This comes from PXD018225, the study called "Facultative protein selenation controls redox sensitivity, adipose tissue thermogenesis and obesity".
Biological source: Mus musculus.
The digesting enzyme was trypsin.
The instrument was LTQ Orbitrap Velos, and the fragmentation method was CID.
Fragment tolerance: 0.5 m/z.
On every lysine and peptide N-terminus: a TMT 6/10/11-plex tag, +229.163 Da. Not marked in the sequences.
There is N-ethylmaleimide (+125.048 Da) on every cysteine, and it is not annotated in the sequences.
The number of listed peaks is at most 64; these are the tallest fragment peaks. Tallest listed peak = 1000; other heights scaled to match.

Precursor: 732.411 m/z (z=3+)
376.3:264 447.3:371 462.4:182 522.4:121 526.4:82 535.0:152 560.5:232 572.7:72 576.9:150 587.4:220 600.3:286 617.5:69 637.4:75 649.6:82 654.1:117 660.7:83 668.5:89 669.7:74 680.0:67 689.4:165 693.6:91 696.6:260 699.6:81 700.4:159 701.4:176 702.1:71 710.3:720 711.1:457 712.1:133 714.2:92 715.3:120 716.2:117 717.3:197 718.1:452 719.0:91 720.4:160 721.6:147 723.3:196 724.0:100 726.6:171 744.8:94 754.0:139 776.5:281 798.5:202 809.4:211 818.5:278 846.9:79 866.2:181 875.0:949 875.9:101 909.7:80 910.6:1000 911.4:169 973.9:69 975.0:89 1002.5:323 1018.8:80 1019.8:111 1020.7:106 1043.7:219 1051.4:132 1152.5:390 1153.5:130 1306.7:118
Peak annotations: 376.3: y1, 447.3: y2, 522.4: y8++, 560.5: y3, 572.7: y9++, 576.9: b8++, 600.3: b3, 637.4: y10++, 654.1: b10++, 689.4: y4, 701.4: y11++ or b11-H2O++, 710.3: b11++, 726.6: prec-H2O+++, 754.0: b12++, 776.5: y5, 798.5: y13++, 818.5: b13++, 875.0: b14++, 910.6: b15++, 1043.7: y8, 1152.5: b8, 1153.5: b8 isotope, 1306.7: b10
Peptide: QNQPPQETPGISELAK (prob. 99%)
Modifications: only the fixed ones
Molecular formula: C90[13C]8H161N23[15N]2O31
Bonds covered: 10 of 15
Residues whose order the peaks leave open: Q1-Q3, P4-Q6, P9-G10